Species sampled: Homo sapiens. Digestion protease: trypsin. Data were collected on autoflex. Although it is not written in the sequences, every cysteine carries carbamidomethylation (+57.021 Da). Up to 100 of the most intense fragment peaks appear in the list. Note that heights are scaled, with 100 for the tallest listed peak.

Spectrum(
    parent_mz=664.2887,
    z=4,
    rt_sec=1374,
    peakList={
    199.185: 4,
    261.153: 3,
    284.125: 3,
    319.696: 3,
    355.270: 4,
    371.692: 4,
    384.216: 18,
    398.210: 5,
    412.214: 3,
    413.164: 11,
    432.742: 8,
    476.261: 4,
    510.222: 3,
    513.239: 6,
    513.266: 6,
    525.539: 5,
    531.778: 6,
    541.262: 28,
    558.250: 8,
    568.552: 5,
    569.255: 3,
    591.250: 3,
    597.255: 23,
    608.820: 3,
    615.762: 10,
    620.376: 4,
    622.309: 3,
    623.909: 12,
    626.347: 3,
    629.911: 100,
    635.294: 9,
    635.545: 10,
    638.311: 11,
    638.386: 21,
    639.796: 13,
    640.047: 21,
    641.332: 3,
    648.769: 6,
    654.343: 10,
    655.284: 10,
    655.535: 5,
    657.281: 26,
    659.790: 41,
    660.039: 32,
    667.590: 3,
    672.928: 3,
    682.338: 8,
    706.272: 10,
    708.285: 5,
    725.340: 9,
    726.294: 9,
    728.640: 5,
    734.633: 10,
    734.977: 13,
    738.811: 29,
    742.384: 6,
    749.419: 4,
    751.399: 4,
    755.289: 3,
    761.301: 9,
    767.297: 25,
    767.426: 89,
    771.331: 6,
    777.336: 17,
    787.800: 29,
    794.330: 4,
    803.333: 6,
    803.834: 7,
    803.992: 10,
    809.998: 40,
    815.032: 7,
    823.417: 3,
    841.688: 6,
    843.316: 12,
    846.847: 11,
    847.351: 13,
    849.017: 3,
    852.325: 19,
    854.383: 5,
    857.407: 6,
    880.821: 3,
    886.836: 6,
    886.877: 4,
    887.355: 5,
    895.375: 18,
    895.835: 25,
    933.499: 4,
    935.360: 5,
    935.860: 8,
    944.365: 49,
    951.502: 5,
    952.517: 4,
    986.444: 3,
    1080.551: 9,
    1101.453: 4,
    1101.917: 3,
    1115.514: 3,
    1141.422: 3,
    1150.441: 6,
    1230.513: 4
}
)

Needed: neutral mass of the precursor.
2653.126 Da, i.e. (m/z − 1.00728) × 4.

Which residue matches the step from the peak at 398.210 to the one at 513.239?
The residue matching the gap of 115.029 is aspartate (D), residue mass 115.027.

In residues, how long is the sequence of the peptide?
22 residues in total.

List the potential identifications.
LLKPGEEPSEYT(ph)DEEDTKDHNK (confidence 99%)

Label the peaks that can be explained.
261.153 y2, 284.125 int(PGE), 319.696 b6²⁺, 355.270 b3, 371.692 y6²⁺, 384.216 b7²⁺, 398.210 y3, 412.214 int(KPGE), 413.164 int(PGEE), 432.742 b8²⁺, 476.261 b9²⁺, 513.239 y4, 525.539 y12³⁺, 531.778 b10-H2O²⁺, 558.250 y9²⁺, 568.552 y13³⁺, 615.762 y10²⁺, 620.376 b6-H2O, 622.309 b11²⁺, 629.911 y15³⁺, 638.386 b6, 639.796 prec-H3PO4⁴⁺, 640.047 prec-H3PO4⁴⁺ iso1, 641.332 y5, 657.281 y11-H3PO4²⁺, 659.790 prec-H2O⁴⁺, 660.039 prec-NH3⁴⁺, 672.928 y16³⁺, 706.272 y11²⁺, 738.811 y12-H3PO4²⁺, 742.384 y6, 749.419 b7-H2O, 767.297 y19³⁺, 767.426 b7, 787.800 y12²⁺, 803.333 y13-H3PO4²⁺, 803.834 y13-H3PO4²⁺ iso1, 809.998 y20³⁺, 843.316 y13-H2O²⁺, 846.847 y14-H3PO4²⁺, 847.351 y14-H3PO4²⁺ iso1, 852.325 y13²⁺, 857.407 y7, 886.836 y14-H2O²⁺, 895.375 y15-H3PO4²⁺, 895.835 y14²⁺, 933.499 b9-H2O, 935.360 y15-H2O²⁺, 935.860 y15-NH3²⁺, 944.365 y15²⁺, 951.502 b9, 986.444 y8, 1080.551 b10, 1101.453 y19-H3PO4²⁺, 1101.917 y18²⁺, 1141.422 y19-H2O²⁺, 1150.441 y19²⁺, 1230.513 y10

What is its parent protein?
Membrane-associated progesterone receptor component 2 (PGRMC2, O15173), residues 200 to 221.

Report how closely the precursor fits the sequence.
A theoretical m/z of 664.2931 puts the error at -6.6 ppm.

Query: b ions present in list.
b3, b6, b7, b8, b9, b10 and b11.